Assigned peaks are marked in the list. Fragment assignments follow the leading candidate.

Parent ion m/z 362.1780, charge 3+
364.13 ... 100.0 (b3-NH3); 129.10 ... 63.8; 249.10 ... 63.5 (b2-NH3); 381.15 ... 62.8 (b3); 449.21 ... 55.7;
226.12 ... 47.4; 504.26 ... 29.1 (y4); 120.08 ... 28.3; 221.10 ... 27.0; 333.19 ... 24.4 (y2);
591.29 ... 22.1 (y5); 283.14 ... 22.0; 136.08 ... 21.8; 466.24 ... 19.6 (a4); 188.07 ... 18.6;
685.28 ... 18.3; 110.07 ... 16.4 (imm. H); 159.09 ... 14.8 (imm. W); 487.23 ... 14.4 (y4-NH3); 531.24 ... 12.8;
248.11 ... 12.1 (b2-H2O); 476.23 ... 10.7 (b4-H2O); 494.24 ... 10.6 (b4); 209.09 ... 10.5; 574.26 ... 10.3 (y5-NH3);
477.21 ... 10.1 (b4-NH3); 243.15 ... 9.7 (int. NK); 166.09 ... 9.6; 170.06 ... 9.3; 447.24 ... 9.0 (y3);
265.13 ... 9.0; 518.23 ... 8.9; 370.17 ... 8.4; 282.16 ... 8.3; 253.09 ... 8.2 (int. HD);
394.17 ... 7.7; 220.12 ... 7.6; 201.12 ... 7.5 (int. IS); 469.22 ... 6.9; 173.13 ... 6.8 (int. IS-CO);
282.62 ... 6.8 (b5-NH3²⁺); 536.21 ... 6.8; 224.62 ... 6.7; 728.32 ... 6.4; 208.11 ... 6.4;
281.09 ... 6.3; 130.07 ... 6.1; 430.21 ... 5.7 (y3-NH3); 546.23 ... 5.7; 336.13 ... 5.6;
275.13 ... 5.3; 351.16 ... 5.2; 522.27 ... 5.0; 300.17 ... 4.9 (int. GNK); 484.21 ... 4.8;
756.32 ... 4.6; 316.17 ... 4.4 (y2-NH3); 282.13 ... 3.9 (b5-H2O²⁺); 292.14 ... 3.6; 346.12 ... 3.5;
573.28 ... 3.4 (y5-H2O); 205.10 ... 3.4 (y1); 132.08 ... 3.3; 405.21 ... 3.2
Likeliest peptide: QHDISGNKW
Match confidence: firm, 99%
Mods: none; Calculated mass: 1083.5098 Da; Error: +2.2 ppm; Backbone bonds with an ion: 6 of 8; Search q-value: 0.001; Organism: Homo sapiens; Residues whose order the peaks leave open: Q1-D3

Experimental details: Species sampled: Homo sapiens. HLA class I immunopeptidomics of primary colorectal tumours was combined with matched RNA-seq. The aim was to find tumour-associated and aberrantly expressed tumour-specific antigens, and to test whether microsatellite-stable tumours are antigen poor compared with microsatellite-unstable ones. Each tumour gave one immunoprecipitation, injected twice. Recorded for this sample: material: primary tumor tissue (colon); clinical group: colorectal adenocarcinoma; extract: HLA class I peptides (W6/32 immunoprecipitation). The peptides under study were measured in the absence of a protease digestion step. MS instrument: Orbitrap Ascend.